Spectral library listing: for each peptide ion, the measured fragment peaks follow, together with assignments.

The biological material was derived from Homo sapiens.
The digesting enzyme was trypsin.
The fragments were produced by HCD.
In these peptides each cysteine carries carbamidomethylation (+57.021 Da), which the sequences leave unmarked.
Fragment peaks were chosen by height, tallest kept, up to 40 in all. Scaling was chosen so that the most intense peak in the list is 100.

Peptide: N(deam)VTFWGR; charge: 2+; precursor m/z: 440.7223
1) 120.082[4] [immonium F]
2) 127.087[6]
3) 142.087[7]
4) 158.094[2] [y1-NH3]
5) 159.092[8] [immonium W]
6) 169.098[5]
7) 170.082[2]
8) 175.120[8] [y1]
9) 187.109[100] [a2]
10) 215.103[19] [b2]
11) 221.130[16] [internal TF-CO]
12) 231.114[1] [internal TF-H2O]
13) 232.142[8] [y2]
14) 244.167[2]
15) 249.125[5] [internal TF]
16) 270.147[2]
17) 283.150[2] [y4++]
18) 298.141[8] [b3-H2O]
19) 305.993[2]
20) 306.162[2] [internal FW-CO]
21) 316.152[5] [b3]
22) 334.154[2] [internal FW]
23) 383.182[1]
24) 384.167[4]
25) 401.195[8] [y3-NH3]
26) 411.172[1]
27) 417.216[2]
28) 418.222[42] [y3]
29) 431.715[3] [prec-H2O++]
30) 565.291[36] [y4]
31) 567.385[1]
32) 622.312[5]
33) 648.329[3] [y5-H2O]
34) 649.317[2] [y5-NH3]
35) 666.339[99] [y5]
36) 676.324[3]
37) 757.376[2]
38) 767.418[2]
39) 775.388[2]
40) 846.755[1]
Match probability: 0.99